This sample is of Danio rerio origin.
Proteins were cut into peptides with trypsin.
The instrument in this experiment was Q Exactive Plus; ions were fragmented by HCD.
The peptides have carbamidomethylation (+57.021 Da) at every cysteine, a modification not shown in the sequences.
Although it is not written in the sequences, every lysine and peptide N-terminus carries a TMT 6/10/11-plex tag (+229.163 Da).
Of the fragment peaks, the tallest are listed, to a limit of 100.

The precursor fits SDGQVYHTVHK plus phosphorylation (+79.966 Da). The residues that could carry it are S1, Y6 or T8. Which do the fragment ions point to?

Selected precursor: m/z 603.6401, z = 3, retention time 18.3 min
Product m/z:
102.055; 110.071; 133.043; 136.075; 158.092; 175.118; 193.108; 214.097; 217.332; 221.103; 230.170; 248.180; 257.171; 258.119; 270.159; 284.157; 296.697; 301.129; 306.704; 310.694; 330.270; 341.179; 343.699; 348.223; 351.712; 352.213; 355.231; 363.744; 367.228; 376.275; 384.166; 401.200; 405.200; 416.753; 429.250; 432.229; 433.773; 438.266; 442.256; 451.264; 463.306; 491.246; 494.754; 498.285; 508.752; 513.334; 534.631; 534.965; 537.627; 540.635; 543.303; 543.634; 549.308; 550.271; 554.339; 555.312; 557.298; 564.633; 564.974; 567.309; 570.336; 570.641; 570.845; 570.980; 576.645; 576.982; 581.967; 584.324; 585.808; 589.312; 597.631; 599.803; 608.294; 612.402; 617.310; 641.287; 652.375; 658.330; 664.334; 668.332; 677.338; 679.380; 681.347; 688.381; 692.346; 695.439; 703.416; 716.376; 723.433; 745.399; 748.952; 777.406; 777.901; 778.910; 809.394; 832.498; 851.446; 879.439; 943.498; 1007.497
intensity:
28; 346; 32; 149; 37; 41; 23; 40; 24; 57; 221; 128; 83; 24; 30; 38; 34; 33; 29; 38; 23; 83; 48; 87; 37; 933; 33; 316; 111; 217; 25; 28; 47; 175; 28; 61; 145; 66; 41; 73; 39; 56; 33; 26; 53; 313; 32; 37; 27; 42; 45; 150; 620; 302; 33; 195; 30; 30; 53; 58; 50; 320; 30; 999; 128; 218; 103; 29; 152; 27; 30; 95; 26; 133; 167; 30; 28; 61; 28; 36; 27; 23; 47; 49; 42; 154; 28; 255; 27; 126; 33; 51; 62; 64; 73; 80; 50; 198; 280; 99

The ion evidence from b7²⁺ at 508.752 and b6 at 879.439 matches a modified T8 and not a modification on Y6. For b4 at 617.310, b5 at 716.376 and b6 at 879.439, T8 gives a match and placement on S1 gives none. SDGQVYHT(+79.97)VHK, with T8 as the site.

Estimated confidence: 99%
Marked peaks: {"570.980": "prec-H3PO4³⁺", "110.071": "immonium H", "513.334": "y2", "550.271": "b8-H3PO4²⁺", "716.376": "b5", "230.170": "tag ion", "376.275": "y1", "879.439": "b6", "416.753": "y5-H3PO4²⁺", "617.310": "b4", "695.439": "y4-H3PO4", "136.075": "immonium Y", "612.402": "y3", "599.803": "b9-H3PO4²⁺", "348.223": "y4-H3PO4²⁺", "257.171": "y2²⁺", "832.498": "y5-H3PO4", "432.229": "b2", "508.752": "b7²⁺", "851.446": "a6", "688.381": "a5", "668.332": "b10-H3PO4²⁺", "597.631": "prec-H2O³⁺", "306.704": "y3²⁺", "589.312": "a4", "498.285": "y6-H3PO4²⁺"}